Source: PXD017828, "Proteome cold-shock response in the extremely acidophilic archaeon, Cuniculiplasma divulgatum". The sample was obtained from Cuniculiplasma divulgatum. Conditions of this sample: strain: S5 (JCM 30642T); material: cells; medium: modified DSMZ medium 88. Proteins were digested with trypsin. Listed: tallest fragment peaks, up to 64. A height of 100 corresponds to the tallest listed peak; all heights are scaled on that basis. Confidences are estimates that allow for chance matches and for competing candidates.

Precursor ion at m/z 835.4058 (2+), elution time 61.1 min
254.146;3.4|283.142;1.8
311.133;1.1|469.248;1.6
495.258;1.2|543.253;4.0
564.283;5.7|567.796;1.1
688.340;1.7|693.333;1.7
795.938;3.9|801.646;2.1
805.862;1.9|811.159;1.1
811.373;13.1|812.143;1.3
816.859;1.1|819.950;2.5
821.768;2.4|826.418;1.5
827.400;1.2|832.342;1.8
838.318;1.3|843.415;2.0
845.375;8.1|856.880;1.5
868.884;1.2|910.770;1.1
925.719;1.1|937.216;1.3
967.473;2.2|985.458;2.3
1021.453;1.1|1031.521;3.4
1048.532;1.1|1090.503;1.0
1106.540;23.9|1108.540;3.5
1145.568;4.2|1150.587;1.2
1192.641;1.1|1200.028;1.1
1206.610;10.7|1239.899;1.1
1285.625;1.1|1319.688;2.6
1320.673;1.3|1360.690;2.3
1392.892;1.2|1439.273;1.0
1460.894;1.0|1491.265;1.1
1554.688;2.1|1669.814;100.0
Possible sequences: {"YFPGVPSPVVHPENM": "30%"}
Neutral mass: 1668.797 Da
Matched peaks:
1669.814: parent
1106.540: y10
564.283: b5
283.142: a2
827.400: b8-H2O
311.133: b2